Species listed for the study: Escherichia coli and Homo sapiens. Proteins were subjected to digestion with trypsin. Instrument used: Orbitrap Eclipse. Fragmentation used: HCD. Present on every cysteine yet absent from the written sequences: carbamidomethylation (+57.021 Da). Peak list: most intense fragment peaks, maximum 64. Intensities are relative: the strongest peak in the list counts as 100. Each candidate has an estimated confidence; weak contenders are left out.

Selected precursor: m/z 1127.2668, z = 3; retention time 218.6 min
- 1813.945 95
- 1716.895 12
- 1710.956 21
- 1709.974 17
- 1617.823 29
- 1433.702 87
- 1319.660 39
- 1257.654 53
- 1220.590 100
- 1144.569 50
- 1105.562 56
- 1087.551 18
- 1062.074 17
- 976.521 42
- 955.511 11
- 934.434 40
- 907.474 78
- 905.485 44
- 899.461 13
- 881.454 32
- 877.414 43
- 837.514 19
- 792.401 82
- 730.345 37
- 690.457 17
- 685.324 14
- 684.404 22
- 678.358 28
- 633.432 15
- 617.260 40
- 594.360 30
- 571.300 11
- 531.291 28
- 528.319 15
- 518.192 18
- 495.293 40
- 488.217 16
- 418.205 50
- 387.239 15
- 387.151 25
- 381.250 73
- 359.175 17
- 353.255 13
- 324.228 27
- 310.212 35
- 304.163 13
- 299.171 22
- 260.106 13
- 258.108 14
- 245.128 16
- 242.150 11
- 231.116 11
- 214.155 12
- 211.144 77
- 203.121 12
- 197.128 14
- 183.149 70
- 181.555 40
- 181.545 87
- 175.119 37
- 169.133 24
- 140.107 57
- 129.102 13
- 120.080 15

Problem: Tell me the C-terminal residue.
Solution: R, that is, arginine.

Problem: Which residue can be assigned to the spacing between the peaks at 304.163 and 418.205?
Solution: Between the peaks lies a gap of 114.042, matching asparagine (N), for which the residue mass is 114.043.

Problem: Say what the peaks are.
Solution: y1 +R = 175.119 | y2 +E = 304.163 | y3 +N = 418.205 | y4 +I = 531.291 | y5 +F = 678.358 | y6 +N = 792.401 | y7 +I = 905.485 | y8 +A = 976.521 | y9 +E = 1105.562 | y10 +D = 1220.590 | y11 +V = 1319.660 | y12 +N = 1433.702 | y13 +K(+56.03) = 1617.823 | y14 +V = 1716.895 | y15 +P = 1813.945 | y15^2 = 907.474 | y18^2 +PIV = 1062.074 | b2 +VM = 231.116 | b3 +Q = 359.175 | b4 +E = 488.217 | b5 +E = 617.260 | b6 +I = 730.345 | b7 +F = 877.414 | b8 +G = 934.434 | b10 +PI = 1144.569 | b11 +L = 1257.654 | y9-18 = 1087.551 | a2 = 203.121 | internal-VP-28 = 169.133 | internal-PI-28 = 183.149 | internal-VP = 197.128 | internal-PI = 211.144 | internal-QE = 258.108 | internal-MQ = 260.106 | internal-K(+56.03)N = 299.171 | internal-PIV = 310.212 | internal-PIL = 324.228 | internal-PVK(+56.03) = 381.250 | internal-QEE = 387.151 | internal-PVK(+56.03)N = 495.293 | internal-MQEE = 518.192 | internal-PVK(+56.03)NV = 594.360 | internal-PILPIV = 633.432 | internal-PIVPVK(+56.03) = 690.457 | immonium F = 120.080

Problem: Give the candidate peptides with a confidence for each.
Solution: VMQEEIFGPILPIVPVK(+56.03)NVDEAINFINER
Probability correct: 90%